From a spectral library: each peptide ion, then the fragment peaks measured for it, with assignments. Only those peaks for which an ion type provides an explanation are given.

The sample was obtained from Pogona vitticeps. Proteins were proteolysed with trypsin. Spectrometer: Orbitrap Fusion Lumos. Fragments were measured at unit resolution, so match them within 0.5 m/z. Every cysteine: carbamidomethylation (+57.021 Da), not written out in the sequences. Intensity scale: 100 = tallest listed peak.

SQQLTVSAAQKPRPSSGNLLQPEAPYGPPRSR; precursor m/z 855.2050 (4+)
216.18/7 (b2+)
344.26/8 (b3+)
457.38/3 (b4+)
639.42/2 (b6-H2O+)
797.54/16 (b8-H2O+)
892.28/14 (y25+++)
954.32/21 (y27+++ or y18-H2O++)
975.98/2 (b19++)
982.40/9 (y9-H2O+ or y28-NH3+++)
988.03/100 (y28+++)
1000.68/2 (y9+)
1012.25/3 (y19++)
1025.69/58 (y29+++)
1062.40/15 (y30-H2O+++)
1068.72/59 (y30+++)
1226.61/4 (y11+)
Posterior probability: 0.99